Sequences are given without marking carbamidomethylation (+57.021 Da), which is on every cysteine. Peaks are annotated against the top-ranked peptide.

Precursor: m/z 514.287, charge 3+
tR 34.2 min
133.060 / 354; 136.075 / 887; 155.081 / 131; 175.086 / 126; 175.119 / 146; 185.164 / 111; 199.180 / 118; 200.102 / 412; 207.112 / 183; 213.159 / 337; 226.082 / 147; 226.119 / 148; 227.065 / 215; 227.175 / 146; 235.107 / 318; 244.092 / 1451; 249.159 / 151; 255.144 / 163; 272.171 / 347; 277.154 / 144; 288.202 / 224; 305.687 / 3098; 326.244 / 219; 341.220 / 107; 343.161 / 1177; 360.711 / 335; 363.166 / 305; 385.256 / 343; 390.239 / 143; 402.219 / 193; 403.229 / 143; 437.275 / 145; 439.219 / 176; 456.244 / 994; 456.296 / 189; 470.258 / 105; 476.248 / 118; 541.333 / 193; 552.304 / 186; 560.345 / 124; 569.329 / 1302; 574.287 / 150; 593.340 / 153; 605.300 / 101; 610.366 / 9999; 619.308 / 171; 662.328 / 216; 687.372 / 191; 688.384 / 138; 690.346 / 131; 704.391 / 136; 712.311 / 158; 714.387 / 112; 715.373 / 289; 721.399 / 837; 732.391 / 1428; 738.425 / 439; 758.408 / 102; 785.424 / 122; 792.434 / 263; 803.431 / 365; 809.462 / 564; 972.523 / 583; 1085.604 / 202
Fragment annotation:
m/z 136.075: Imm-Y
m/z 155.081: int PG
m/z 175.119: y(1)
m/z 185.164: int VL-CO
m/z 199.180: int LL-CO
m/z 200.102: int AQ
m/z 207.112: int YA-CO
m/z 213.159: int VL
m/z 226.082: b(2)-H2O
m/z 226.119: int QP
m/z 227.065: b(2)-NH3
m/z 227.175: int LL
m/z 235.107: int YA
m/z 244.092: b(2)
m/z 249.159: int LY-CO
m/z 255.144: y(2)-NH3
m/z 272.171: y(2)
m/z 277.154: int LY
m/z 305.687: y(6)++
m/z 326.244: int VLL
m/z 341.220: int QVL
m/z 343.161: b(3)
m/z 363.166: int YAQ
m/z 385.256: y(3)
m/z 390.239: int LLY
m/z 439.219: b(4)-NH3
m/z 456.244: b(4)
m/z 456.296: y(4)
m/z 476.248: int LYAQ
m/z 541.333: a(5)
m/z 552.304: b(5)-NH3
m/z 569.329: b(5)
m/z 593.340: y(6)-NH3
m/z 610.366: y(6)
m/z 714.387: b(6)-H2O
m/z 721.399: y(7)-NH3
m/z 732.391: b(6)
m/z 738.425: y(7)
m/z 785.424: b(7)-H2O
m/z 792.434: y(8)-NH3
m/z 803.431: b(7)
m/z 809.462: y(8)
m/z 972.523: y(9)
m/z 1085.604: y(10)
Peptide call: DQVLLYAQPGALPR [99%]
Modifications: none; Calculated mass: 1539.8409 Da; Intensity explained: 89%; Cleavages seen: 11 of 13; Protein: Thioredoxin (trxC, A0A0D8FYM1); Protein's organism: Ferrimicrobium acidiphilum; Measured neutral mass: 1539.839 Da

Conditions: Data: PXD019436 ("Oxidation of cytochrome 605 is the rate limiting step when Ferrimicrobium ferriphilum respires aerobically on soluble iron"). Organism: Ferrimicrobium acidiphilum DSM 19497. Sample details: strain: DSM 19497; material: cells. Protein cleavage by trypsin. How were the spectra acquired? On Orbitrap Fusion, using HCD.